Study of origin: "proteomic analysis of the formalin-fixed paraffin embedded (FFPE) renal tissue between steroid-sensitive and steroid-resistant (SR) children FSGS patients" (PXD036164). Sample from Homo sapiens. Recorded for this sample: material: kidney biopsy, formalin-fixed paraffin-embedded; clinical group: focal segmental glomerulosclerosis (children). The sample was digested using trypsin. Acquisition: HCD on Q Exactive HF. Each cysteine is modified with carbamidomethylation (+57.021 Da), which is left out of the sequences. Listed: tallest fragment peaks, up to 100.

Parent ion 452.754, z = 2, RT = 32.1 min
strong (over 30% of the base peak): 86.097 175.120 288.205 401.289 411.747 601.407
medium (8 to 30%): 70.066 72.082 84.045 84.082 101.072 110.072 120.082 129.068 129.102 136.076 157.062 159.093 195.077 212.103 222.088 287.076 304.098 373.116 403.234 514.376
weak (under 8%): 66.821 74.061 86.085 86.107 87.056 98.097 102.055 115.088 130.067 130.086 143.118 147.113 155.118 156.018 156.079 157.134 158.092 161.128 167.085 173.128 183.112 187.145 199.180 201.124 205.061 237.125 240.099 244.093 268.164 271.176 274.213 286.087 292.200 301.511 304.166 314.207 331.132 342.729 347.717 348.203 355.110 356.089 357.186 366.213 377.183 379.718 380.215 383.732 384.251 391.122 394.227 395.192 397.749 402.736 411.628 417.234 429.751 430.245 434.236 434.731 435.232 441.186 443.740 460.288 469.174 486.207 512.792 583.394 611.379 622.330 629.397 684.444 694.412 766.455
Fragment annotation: 84.045 Imm-Q-NH3, 86.097 Imm-L/I, 101.072 Imm-Q, 129.068 a1, 157.062 b1, 158.092 y1-NH3, 173.128 int(SL-CO), 175.120 y1, 183.112 int(SL-H2O), 201.124 int(SL), 240.099 b2-CH4SO, 271.176 y2-NH3, 286.087 b2-H2O, 288.205 y2, 292.200 y5-H2O++, 304.098 b2, 314.207 int(SLL), 366.213 y6-NH3++, 373.116 b3-H2O, 401.289 y3, 486.207 b4-H2O, 514.376 y4, 583.394 y5-H2O, 601.407 y5, 684.444 y6-CH4SO
First choice: (+27.99)-QM(+15.99)SLLLR, 90%
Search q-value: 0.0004
Protein: ATP synthase F(1) complex subunit alpha, mitochondrial (ATP5F1A, P25705)
Order not fixed by the main ion series: none